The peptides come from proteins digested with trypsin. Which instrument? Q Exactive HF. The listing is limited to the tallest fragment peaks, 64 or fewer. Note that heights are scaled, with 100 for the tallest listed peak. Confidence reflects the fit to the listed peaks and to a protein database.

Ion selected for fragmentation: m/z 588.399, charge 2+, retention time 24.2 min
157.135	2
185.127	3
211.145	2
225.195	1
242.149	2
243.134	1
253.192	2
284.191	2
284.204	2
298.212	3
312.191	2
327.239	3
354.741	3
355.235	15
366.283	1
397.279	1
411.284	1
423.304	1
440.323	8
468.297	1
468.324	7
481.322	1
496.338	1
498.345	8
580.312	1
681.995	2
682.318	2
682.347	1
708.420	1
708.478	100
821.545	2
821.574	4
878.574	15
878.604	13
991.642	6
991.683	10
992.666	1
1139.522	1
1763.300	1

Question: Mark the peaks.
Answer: 498.345 [y4], 708.478 [y6], 354.741 [y6^2], 821.574 [y7], 411.284 [y7^2], 878.574 [y8], 991.683 [y9], 496.338 [y9^2], 185.127 [b2], 298.212 [b3], 355.235 [b4], 468.324 [b5], 481.322 [y4-NH3], 157.135 [a2], 327.239 [a4], 440.323 [a5], 211.145 [internal LP], 397.279 [internal ILGL]

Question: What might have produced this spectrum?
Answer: AILGLPIPLIR (prob. 99%)

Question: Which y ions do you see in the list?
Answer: y4, y6, y7, y8 and y9.

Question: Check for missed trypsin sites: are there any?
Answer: None present.